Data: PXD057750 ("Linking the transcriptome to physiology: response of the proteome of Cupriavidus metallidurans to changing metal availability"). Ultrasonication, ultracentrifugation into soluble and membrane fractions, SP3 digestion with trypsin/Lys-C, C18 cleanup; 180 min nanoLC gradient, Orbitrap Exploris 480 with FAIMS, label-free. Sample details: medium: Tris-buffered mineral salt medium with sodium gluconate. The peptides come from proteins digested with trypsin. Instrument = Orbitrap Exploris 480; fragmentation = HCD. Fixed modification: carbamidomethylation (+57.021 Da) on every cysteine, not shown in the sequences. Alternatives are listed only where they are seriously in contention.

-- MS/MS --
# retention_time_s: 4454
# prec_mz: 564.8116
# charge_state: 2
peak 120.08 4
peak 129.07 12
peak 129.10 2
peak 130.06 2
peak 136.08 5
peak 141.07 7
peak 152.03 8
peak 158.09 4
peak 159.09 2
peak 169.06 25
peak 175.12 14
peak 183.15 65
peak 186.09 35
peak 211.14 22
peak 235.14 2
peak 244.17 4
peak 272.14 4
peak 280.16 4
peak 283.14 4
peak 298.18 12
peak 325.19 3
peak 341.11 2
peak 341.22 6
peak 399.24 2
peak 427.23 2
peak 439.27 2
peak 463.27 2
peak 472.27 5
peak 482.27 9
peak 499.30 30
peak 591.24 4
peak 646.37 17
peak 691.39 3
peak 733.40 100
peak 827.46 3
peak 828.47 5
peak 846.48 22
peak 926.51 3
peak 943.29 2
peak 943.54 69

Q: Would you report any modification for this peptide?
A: No, none.

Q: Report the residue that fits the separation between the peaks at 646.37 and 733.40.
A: The two peaks differ by 87.03; this matches serine (S), residue mass 87.03.

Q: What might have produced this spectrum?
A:
- GQPISFPLNR (99%)

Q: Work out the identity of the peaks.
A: imm(F) 120.08, a2 158.09, b2-NH3 169.06, y1 175.12, int. PI-CO 183.15, b2 186.09, int. PI 211.14, y2-NH3 272.14, int. PIS-H2O 280.16, b3 283.14, int. PIS 298.18, int. PLN 325.19, y8-H2O²⁺ 463.27, y8²⁺ 472.27, y4-NH3 482.27, y4 499.30, y5 646.37, y6 733.40, y7-H2O 828.47, y7 846.48, y8-NH3 926.51, y8 943.54

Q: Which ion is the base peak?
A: For m/z 733.40, the assignment is y6: the last 6 residues (SFPLNR), charge 1+.

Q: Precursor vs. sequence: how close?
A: The error is -0.1 ppm, given a calculated m/z of 564.8116.

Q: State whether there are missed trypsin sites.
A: No site was missed.

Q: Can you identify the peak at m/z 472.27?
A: m/z 472.27 corresponds to y8²⁺, i.e. the last 8 residues (PISFPLNR), charge 2+.